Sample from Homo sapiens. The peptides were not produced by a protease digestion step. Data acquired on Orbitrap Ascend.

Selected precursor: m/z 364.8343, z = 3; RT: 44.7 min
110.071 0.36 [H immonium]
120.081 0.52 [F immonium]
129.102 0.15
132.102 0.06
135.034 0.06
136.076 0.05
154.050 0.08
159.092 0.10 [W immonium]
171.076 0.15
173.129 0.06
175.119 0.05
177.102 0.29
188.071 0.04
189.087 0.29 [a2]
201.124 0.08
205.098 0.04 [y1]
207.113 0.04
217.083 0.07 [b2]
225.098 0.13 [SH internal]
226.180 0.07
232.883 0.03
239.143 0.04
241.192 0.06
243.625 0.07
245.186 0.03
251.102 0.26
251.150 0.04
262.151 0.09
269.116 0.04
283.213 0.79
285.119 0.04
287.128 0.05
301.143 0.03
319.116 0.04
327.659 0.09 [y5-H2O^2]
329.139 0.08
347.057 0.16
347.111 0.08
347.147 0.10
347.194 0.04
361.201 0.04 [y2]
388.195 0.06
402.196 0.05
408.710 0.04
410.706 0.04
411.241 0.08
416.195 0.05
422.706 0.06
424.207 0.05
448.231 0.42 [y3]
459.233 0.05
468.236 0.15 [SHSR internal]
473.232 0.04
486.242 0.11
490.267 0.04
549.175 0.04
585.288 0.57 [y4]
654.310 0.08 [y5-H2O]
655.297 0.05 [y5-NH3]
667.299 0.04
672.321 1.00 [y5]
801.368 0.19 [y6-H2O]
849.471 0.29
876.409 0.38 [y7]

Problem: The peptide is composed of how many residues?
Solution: It contains 9 residues.

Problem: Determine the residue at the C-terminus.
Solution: Residue: tryptophan (W).

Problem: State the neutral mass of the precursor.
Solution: Multiplying (m/z − 1.00728) by 3 gives a neutral mass of 1091.481 Da.

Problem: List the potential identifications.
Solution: SEGFSHSRW
How sure: very strong, 99%